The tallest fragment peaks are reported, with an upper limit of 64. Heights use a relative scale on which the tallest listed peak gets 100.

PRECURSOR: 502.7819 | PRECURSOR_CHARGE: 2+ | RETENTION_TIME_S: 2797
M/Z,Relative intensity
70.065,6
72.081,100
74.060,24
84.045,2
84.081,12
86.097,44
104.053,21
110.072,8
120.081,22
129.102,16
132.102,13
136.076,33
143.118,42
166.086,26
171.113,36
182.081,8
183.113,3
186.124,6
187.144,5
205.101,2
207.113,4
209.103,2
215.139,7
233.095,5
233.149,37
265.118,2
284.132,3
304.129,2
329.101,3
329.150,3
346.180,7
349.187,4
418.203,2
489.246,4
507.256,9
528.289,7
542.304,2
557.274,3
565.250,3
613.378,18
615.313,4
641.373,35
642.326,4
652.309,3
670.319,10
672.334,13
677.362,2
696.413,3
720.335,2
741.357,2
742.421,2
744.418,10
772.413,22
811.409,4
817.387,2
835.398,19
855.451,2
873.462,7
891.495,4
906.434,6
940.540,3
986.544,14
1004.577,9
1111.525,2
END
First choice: VARSNIMTL
Estimated probability: 80%
Close rivals: DRQKIMTI - 15%
Identified fragments, taking the likeliest candidate: 72.081 is V immonium | 74.060 is T immonium | 86.097 is L/I immonium | 104.053 is M immonium | 132.102 is y1 | 143.118 is a2 | 171.113 is b2 | 205.101 is MT-CO internal | 215.139 is y2-H2O | 233.095 is MT internal | 233.149 is y2 | 346.180 is y3-H2O | 528.289 is b5 | 613.378 is a6 | 641.373 is b6 | 744.418 is a7 | 772.413 is b7 | 855.451 is b8-H2O | 873.462 is b8
Probable second peptide in the scan: VAYGKGTYF (2+, m/z 503.26): 166.086 is y1 | 329.150 is y2 | 615.313 is y5 | 672.334 is y6 | 677.362 is b7 | 835.398 is y7 | 906.434 is y8

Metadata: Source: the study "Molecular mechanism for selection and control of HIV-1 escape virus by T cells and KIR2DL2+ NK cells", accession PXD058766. Species listed for the study: Homo sapiens and Human immunodeficiency virus 1. Experimental condition: strain: CD4.221-C*12:02; material: B lymphoblastoid cells; treatment: HIV-1 NL4-3 PolV472A infection; genotype: virus Pol V472A mutant; time: 3 days post infection; extract: HLA class I peptides (W6/32 immunoprecipitation); fraction: even fraction pool. Digestion: none; peptides measured without protease treatment. The mass spectrometer was Q Exactive HF.